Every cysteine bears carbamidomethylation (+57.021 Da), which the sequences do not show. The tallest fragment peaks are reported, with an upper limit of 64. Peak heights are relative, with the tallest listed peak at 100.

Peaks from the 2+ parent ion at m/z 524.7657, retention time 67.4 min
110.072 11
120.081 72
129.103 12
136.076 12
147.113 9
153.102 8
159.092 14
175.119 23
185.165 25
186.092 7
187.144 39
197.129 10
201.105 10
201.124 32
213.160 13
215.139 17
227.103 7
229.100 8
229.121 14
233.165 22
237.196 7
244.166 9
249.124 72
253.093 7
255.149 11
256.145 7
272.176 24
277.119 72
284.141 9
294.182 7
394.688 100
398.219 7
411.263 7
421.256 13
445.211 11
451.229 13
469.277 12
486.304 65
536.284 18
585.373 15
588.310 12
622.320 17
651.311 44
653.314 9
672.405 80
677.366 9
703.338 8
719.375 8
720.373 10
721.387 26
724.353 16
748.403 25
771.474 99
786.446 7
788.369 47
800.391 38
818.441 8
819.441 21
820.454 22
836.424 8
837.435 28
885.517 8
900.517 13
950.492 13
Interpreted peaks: 175.119 is y(1) +R; 421.256 is y(3) +FV; 536.284 is y(4) +D; 651.311 is y(5) +D; 788.369 is y(6) +H; 394.688 is y(6)^2+; 451.229 is y(7)^2+ +L; 398.219 is b(3) +FLH; 233.165 is a(2); 110.072 is Imm-H; 120.081 is Imm-F
Match: FLHDDFVR
P(correct): 0.99
PTMs: none
Molecular formula: C49H69N13O13
Calculated monoisotopic mass: 1047.5138 Da
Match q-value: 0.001
Measured neutral mass: 1047.517 Da
Termini: one end was not made by the enzyme

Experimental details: Sampled organism(s): Moorella thermoacetica ATCC 39073. Sample conditions: strain: ATCC 39073. Peptides were generated by digestion with trypsin. Spectra were acquired by HCD fragmentation; the instrument was Orbitrap Fusion Lumos.